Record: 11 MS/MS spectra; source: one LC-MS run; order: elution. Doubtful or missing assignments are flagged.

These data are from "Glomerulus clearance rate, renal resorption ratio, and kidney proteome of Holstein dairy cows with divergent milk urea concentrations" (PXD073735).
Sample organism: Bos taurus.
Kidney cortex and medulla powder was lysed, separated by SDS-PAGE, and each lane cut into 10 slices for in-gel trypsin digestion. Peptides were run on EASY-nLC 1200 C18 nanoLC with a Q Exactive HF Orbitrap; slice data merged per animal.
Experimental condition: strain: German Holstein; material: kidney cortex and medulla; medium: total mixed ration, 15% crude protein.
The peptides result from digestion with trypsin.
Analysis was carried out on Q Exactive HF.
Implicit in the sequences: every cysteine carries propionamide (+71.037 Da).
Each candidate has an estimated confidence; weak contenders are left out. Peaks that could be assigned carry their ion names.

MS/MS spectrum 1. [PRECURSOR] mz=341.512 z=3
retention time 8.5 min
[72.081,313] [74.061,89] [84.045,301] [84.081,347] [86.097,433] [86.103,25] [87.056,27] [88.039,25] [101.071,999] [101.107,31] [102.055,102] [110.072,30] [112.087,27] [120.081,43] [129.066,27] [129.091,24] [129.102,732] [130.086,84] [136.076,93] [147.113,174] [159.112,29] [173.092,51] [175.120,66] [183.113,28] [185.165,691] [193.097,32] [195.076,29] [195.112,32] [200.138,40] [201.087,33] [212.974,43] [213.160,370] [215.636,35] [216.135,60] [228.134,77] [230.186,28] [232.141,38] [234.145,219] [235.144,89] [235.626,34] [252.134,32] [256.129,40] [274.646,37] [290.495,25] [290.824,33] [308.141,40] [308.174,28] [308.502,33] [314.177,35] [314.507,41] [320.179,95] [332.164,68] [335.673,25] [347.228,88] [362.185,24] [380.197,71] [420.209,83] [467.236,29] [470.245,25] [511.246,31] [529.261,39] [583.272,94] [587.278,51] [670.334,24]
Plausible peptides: no peptide assigned

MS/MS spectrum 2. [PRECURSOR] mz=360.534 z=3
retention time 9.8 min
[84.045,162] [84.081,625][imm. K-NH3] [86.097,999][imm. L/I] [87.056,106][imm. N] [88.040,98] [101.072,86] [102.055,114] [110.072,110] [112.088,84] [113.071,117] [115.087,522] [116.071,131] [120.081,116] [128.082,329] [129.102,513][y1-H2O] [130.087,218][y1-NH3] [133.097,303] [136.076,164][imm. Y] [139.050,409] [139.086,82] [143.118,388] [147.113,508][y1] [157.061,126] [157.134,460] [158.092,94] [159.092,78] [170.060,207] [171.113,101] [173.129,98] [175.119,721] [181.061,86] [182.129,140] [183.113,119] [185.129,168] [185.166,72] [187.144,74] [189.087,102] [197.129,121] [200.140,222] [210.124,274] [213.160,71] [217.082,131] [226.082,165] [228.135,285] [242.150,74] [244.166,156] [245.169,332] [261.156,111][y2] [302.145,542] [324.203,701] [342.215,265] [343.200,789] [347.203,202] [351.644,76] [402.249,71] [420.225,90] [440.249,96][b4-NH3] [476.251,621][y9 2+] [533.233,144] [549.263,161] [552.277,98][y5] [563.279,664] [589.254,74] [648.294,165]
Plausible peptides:
1) KTLNAGAYNK [55%]

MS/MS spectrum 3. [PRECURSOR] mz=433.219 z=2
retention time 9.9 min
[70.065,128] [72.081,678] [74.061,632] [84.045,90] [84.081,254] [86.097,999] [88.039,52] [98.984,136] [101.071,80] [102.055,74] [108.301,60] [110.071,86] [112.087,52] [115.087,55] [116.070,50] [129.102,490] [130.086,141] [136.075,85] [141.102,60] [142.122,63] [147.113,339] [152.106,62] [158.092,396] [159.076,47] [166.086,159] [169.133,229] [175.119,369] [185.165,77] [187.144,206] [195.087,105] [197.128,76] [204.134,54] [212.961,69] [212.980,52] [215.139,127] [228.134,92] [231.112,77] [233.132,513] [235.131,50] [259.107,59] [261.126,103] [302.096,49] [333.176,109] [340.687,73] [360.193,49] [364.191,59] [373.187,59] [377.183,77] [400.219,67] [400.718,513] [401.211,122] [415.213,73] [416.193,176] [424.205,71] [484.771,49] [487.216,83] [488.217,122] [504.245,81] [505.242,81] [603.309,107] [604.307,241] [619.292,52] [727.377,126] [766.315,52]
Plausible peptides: unidentified

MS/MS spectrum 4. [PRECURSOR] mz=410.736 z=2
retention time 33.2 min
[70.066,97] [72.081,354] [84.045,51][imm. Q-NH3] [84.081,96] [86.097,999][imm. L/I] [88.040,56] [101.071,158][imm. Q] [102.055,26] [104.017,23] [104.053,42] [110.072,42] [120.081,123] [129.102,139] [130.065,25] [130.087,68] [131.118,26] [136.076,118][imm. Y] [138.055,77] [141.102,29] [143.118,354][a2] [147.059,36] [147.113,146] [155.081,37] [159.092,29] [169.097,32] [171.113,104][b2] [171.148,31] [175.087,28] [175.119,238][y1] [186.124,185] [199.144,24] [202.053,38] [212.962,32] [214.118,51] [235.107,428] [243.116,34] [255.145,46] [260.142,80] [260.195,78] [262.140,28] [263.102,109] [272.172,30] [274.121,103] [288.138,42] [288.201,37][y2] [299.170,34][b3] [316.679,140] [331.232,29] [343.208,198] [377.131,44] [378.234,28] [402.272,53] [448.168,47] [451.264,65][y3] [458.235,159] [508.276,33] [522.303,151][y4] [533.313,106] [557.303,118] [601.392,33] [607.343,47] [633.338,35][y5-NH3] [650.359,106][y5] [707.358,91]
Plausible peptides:
1) GLQAYIR [70%]

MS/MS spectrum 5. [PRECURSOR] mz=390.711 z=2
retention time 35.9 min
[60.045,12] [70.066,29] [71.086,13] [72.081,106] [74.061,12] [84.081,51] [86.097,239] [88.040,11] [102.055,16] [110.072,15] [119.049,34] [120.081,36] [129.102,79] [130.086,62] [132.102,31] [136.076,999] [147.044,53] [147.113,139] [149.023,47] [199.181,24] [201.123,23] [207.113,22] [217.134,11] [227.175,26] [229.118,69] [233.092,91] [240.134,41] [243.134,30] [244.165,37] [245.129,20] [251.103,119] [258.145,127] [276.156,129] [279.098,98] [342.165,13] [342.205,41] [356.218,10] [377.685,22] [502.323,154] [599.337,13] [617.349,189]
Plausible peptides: unidentified

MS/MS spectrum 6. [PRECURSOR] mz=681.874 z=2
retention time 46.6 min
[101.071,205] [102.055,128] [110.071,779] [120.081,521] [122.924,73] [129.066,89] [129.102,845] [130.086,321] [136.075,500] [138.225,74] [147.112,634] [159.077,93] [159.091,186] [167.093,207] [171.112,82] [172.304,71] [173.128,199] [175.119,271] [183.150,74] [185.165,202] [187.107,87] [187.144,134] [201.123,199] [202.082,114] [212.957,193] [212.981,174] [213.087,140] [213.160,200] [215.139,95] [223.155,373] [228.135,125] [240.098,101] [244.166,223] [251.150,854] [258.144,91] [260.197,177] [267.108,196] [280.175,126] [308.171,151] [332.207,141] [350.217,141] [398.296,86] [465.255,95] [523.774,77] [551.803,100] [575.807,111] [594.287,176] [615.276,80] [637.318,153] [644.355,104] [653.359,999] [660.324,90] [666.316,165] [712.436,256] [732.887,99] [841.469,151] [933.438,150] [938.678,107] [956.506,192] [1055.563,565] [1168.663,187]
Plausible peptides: unknown

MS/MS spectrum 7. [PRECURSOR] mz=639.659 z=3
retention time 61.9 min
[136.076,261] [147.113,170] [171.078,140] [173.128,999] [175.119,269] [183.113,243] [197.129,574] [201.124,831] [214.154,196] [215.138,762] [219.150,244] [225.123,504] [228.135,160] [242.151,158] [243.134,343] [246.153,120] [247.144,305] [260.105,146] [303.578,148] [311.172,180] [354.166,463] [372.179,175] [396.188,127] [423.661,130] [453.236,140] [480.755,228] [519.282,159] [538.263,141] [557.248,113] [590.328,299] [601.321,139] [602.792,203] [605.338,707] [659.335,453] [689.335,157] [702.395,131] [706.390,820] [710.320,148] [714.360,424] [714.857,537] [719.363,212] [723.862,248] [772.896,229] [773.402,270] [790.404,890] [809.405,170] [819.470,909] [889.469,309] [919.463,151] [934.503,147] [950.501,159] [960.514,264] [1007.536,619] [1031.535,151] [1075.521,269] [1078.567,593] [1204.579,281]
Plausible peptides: no peptide assigned

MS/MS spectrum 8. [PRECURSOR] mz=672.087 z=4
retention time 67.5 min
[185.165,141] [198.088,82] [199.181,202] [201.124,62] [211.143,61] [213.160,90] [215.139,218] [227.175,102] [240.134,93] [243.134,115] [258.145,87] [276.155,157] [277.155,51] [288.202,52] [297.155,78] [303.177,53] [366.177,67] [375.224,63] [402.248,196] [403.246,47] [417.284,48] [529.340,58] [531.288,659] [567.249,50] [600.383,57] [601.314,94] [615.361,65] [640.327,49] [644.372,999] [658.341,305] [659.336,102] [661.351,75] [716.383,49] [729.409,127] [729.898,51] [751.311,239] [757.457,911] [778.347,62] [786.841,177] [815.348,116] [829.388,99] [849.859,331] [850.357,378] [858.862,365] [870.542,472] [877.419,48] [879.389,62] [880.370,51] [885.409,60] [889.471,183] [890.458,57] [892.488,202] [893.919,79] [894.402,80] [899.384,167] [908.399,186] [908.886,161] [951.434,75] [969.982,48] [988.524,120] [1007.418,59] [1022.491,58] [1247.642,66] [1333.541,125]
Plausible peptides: no confident match

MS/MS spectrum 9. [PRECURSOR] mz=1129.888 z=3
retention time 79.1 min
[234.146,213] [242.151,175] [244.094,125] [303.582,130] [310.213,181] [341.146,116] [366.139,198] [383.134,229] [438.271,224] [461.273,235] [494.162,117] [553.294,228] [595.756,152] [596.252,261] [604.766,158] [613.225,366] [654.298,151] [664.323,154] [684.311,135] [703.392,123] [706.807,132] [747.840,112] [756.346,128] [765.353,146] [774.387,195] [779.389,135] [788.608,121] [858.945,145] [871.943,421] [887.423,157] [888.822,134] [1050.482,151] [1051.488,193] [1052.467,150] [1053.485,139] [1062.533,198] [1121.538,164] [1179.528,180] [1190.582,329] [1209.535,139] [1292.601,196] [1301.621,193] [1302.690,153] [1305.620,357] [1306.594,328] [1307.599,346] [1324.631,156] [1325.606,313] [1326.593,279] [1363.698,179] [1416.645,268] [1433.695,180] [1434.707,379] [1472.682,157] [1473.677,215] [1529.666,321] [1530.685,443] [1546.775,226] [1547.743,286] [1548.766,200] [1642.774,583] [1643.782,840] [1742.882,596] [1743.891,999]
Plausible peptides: unidentified

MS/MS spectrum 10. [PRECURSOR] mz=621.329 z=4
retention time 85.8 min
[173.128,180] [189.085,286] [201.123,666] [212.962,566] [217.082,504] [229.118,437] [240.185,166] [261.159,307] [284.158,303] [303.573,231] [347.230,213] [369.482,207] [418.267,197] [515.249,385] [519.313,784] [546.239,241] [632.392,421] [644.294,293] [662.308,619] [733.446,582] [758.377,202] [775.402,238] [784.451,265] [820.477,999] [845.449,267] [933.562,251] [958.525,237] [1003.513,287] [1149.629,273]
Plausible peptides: unidentified

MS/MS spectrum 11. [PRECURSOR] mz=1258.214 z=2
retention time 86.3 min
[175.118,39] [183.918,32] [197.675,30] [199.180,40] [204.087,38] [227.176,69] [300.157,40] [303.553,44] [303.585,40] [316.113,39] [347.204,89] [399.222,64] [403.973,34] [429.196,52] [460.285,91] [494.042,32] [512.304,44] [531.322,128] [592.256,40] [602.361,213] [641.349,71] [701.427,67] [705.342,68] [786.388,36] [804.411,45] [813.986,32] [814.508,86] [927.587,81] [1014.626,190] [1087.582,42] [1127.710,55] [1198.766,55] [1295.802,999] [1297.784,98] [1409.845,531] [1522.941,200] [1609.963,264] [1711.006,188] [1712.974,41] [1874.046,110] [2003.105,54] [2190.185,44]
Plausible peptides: no reliable match